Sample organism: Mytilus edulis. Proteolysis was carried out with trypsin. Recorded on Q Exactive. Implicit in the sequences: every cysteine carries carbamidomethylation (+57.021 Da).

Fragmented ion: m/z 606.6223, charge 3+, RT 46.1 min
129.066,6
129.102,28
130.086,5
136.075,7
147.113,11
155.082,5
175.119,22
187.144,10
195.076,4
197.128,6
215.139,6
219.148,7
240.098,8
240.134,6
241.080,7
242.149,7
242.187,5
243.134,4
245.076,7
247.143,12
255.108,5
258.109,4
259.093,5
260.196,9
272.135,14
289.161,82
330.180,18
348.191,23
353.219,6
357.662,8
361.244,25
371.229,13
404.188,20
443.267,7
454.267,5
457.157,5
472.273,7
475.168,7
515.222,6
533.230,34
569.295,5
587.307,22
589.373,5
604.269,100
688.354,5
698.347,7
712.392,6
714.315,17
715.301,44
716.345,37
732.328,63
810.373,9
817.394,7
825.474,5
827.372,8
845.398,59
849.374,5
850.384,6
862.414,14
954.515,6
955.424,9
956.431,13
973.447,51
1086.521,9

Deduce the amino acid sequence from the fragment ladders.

Precursor (3+) at m/z 606.6223: neutral mass 1816.845 Da.

y-ion series, C-terminus onward, starting at 19.018 (water plus a proton):
y1 175.119: +156.101 = R
y2 289.161: +114.042 = N
y3 404.188: +115.027 = D
y4 533.230: +129.042 = E
y5 604.269: +71.039 = A
y6 732.328: +128.059 = Q
Delta (MH+ - last y): 1085.52 = unidentified residues

Starting from a proton (1.007), the b series reads from the N-terminus:
b2 242.187: +241.180 = a gap that may be K + L/I (this step gives no order)
b3 371.229: +129.042 = E
b4 472.273: +101.044 = T
b5 587.307: +115.034 = D
b6 716.345: +129.038 = E
b7 845.398: +129.053 = E
b8 973.447: +128.049 = Q
b9 1086.521: +113.074 = L/I

Result: (241.180 Da)ETDEEQLQAEDNR, incomplete where a mass is shown. Each L may be isoleucine.

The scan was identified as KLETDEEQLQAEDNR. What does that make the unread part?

The gap of 241.180 is KL, calculated 241.179.
Peptide mass: 1816.844 Da (calculated).

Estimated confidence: secure
What each peak is: 175.12 is y1+ | 289.16 is y2+ | 404.19 is y3+ | 533.23 is y4+ | 604.27 is y5+ | 732.33 is y6+ | 242.19 is b2+ | 371.23 is b3+ | 472.27 is b4+ | 587.31 is b5+ | 716.35 is b6+ | 845.40 is b7+ | 973.45 is b8+ | 1086.52 is b9+ | 272.14 is y2-NH3+ | 515.22 is y4-H2O+ | 714.32 is y6-H2O+ | 715.30 is y6-NH3+ | 357.66 is y6-H2O++ | 353.22 is b3-H2O+ | 454.27 is b4-H2O+ | 569.30 is b5-H2O+ | 827.37 is b7-H2O+ | 956.43 is b8-NH3+ | 688.35 is a6+ | 817.39 is a7+ | 215.14 is internal LE-CO | 240.10 is internal EQ-H2O | 241.08 is internal EE-H2O | 242.15 is internal QL | 243.13 is internal LE | 245.08 is internal DE | 258.11 is internal EQ | 259.09 is internal EE | 475.17 is internal ETDE